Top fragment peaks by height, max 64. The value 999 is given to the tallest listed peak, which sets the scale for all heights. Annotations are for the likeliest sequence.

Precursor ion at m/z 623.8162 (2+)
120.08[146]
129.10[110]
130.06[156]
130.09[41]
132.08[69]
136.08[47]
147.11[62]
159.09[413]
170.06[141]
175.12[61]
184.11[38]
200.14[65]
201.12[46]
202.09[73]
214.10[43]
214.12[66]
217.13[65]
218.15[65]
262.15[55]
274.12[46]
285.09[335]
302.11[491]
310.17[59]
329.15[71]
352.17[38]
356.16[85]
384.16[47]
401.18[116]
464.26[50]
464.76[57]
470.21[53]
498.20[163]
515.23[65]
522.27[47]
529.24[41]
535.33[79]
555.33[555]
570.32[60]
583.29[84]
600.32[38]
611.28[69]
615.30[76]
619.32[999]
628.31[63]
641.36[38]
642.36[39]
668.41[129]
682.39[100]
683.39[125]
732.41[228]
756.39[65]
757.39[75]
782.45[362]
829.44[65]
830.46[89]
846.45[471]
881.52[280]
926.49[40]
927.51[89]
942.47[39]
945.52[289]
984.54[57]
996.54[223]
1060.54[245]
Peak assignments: 159.09 = imm(W), 175.12 = y1, 201.12 = int LS, 214.12 = int VN, 262.15 = y2, 274.12 = a2, 302.11 = b2, 310.17 = y5²⁺, 329.15 = int DVN, 401.18 = b3, 464.26 = y8-H2O²⁺, 464.76 = y8-H2O²⁺ isotope, 498.20 = b4-NH3, 515.23 = b4, 522.27 = y4, 555.33 = y5-CH4SO, 600.32 = a5, 611.28 = b5-NH3, 615.30 = precursor-NH3²⁺, 619.32 = y5, 628.31 = b5, 668.41 = y6-CH4SO, 732.41 = y6, 782.45 = y7-CH4SO, 846.45 = y7, 881.52 = y8-CH4SO, 927.51 = y8-H2O, 945.52 = y8, 996.54 = y9-CH4SO, 1060.54 = y9
Rank 1: WDVNLPM(+15.99)LSR (near certain)
Modifications: oxidation on M7 | Molecular formula: C55H87N15O16S | Bond coverage: 8 of 9 | Protein's organism: Pisum sativum | Observed mass: 1245.618 Da
Apparently also in the isolation window: KLEQAADQGPFFGFIAK, 3+, precursor 623.00. Ions: 147.11 = y1, 218.15 = y2, 535.33 = y5, 570.32 = b5, 641.36 = b6, 682.39 = y6, 756.39 = b7

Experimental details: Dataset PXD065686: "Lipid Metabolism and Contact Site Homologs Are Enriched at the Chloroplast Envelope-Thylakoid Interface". The sample originates from Lathyrus oleraceus. Recorded for this sample: material: chloroplast membrane fraction; extract: sucrose gradient membrane fraction, in-gel tryptic digest. Digestion protease: trypsin. Acquired on Orbitrap Eclipse.